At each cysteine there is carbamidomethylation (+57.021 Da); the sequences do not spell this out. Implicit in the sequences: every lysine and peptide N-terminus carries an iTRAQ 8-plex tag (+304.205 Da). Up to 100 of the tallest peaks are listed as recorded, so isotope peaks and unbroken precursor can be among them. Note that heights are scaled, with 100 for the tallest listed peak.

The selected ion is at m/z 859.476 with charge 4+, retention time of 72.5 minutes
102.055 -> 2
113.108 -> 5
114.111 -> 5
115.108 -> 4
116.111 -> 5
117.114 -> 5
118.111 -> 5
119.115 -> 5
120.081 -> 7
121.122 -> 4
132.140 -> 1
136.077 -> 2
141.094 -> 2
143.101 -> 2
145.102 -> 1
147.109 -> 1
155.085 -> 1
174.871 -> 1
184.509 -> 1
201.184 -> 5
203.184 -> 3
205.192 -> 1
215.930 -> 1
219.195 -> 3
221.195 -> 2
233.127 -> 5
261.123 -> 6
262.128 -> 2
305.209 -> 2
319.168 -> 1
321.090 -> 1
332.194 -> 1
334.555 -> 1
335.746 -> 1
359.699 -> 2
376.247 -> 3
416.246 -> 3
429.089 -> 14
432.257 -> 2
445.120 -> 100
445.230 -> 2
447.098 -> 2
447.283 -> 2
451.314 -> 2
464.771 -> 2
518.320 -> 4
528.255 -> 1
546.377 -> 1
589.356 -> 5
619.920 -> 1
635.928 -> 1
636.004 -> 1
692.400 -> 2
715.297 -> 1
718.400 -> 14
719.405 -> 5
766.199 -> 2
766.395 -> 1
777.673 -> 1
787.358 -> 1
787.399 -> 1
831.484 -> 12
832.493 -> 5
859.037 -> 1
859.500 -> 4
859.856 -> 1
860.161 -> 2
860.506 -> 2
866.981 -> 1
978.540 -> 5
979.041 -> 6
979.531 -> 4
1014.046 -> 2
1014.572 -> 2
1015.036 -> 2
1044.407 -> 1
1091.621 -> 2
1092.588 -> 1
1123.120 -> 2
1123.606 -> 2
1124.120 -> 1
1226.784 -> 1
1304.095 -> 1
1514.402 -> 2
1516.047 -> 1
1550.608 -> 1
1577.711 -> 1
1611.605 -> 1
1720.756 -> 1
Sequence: AAAAELPYVFAAPESFEELKFLLSGR (99%)
Mods: only the fixed ones
Elemental formula: C147[13C]14H248N36[15N]2O44
Theoretical neutral mass: 3433.8747 Da
Measured neutral mass: 3433.875 Da
Matched peaks:
| m/z | ion |
|---|---|
| 319.17 | y3 |
| 432.26 | y4 |
| 692.40 | y6 |
| 978.54 | y14^2 |
| 1014.05 | y15^2 |
| 1123.12 | y17^2 |
| 376.25 | b1 |
| 447.28 | b2 |
| 518.32 | b3 |
| 589.36 | b4 |
| 718.40 | b5 |
| 831.48 | b6 |
| 1091.62 | b8 |
| 102.06 | imm E |
| 136.08 | imm Y |
| 305.21 | intact tag |
| 113.11 | tag reporter |
| 114.11 | tag reporter |
| 115.11 | tag reporter |
| 116.11 | tag reporter |
| 117.11 | tag reporter |
| 118.11 | tag reporter |
| 119.12 | tag reporter |
| 121.12 | tag reporter |
| 719.41 | b5 13C |
| 832.49 | b6 13C |
| 979.04 | y14^2 13C |
| 979.53 | y14^2 13C2 |
| 1123.61 | y17^2 13C |
| 1124.12 | y17^2 13C2 |

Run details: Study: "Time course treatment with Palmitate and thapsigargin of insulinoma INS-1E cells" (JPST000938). Taxon: Rattus rattus. The sample: material: INS-1E insulinoma cells; strain: INS-1E. The enzyme used for digestion was trypsin. Instrument: LTQ Orbitrap Velos, HCD.